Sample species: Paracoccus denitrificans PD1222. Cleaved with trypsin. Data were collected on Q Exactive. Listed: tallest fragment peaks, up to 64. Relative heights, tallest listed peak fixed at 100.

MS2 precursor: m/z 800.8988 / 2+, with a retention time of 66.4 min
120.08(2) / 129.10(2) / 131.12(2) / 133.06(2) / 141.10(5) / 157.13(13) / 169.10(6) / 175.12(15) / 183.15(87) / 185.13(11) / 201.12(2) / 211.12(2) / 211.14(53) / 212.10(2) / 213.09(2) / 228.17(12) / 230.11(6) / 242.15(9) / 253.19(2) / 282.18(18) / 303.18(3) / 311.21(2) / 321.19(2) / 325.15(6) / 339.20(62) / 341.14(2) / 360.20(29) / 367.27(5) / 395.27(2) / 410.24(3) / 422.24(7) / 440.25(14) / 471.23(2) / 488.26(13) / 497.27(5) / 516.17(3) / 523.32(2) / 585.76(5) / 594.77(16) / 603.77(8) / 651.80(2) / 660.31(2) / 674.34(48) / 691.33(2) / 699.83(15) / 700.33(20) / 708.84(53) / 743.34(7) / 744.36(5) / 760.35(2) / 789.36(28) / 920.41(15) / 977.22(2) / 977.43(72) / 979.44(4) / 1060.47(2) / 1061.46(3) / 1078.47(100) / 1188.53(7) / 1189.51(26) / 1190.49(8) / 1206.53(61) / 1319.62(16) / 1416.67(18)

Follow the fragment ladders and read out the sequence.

A precursor at m/z 800.8988 with charge 2+ means a neutral mass of 1599.783 Da.

The y-ion series, read from the C-terminus, with a start of 19.018 (water plus a proton):
y1 175.12: +156.10 = R
y2 303.18: +128.06 = Q
y3 360.20: +57.02 = G
y4 488.26: +128.06 = Q
y5 674.34: +186.08 = W
y6 789.36: +115.02 = D
y7 920.41: +131.05 = M
y8 977.43: +57.02 = G
y9 1078.47: +101.04 = T
y10 1206.53: +128.06 = Q
y11 1319.62: +113.09 = L/I
y12 1416.67: +97.05 = P
Beyond the last y ion, up to the whole peptide (MH+): 184.12 = maybe A + L/I; order not shown

b ladder from the N-terminus, baseline proton = 1.007:
b2 185.13: +184.12 = maybe A + L/I; order not shown
b3 282.18: +97.05 = P
b4 395.27: +113.09 = L/I
b5 523.32: +128.05 = Q

The steps fix [184.12 Da]PLQTGMDWQGQR, where a mass stands for residues that they leave open. Any L could be I.

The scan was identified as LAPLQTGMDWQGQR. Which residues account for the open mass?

184.12 = LA (calculated 184.121)
Peptide mass: 1599.783 Da (calculated).

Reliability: 0.99
Peak assignments: 141.10: internal AP-28, 157.13: a2, 169.10: internal AP, 175.12: y1, 183.15: internal PL-28, 185.13: b2, 211.14: internal PL, 212.10: internal QT-18, 230.11: internal QT, 242.15: internal LQ, 282.18: b3, 303.18: y2, 339.20: internal PLQ, 360.20: y3, 367.27: a4, 395.27: b4, 410.24: internal APLQ, 440.25: internal PLQT, 471.23: y4-17, 488.26: y4, 497.27: internal PLQTG, 523.32: b5, 594.77: y10-18(2+), 603.77: y10(2+), 651.80: y11-17(2+), 660.31: y11(2+), 674.34: y5, 699.83: y12-18(2+), 700.33: y12-17(2+), 708.84: y12(2+), 744.36: y13(2+), 789.36: y6, 920.41: y7, 977.43: y8, 1060.47: y9-18, 1061.46: y9-17, 1078.47: y9, 1188.53: y10-18, 1189.51: y10-17, 1206.53: y10, 1319.62: y11, 1416.67: y12